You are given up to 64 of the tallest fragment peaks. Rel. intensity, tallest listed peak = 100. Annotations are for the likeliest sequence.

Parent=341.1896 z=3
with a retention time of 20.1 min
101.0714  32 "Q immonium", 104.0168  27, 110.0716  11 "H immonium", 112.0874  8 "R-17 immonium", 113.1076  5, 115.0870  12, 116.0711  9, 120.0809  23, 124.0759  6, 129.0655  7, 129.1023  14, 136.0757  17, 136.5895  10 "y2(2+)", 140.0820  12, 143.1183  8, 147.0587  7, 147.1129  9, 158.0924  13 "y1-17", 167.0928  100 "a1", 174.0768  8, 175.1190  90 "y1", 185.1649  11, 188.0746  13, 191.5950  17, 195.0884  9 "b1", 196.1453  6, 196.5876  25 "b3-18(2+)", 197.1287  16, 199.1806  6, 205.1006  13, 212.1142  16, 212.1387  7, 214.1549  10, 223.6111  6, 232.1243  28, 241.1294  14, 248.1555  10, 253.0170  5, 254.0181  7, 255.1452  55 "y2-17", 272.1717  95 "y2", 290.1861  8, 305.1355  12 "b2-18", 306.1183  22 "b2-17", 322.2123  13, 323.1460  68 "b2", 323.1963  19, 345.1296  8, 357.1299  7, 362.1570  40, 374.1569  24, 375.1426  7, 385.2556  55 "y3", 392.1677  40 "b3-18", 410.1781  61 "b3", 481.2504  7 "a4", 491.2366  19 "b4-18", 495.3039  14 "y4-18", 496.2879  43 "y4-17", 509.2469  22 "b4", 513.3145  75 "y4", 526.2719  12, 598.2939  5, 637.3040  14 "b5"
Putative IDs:
1. (+57.02)-HQSVQLPR - 70%
2. H(+57.02)QSVQLPR - 20%
The site of the modification is ambiguous.
Protein: Polypyrimidine tract-binding protein 1 (Ptbp1, P17225)
Precursor neutral mass: 1020.547 Da

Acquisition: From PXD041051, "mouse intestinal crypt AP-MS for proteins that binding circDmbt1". Sample species: Mus musculus. Recorded for this sample: material: intestinal crypt protein extract; treatment: control RNA probe pull-down; extract: biotin RNA probe pull-down eluate. Digestion enzyme: trypsin. MS2 spectra: HCD, acquired on Q Exactive.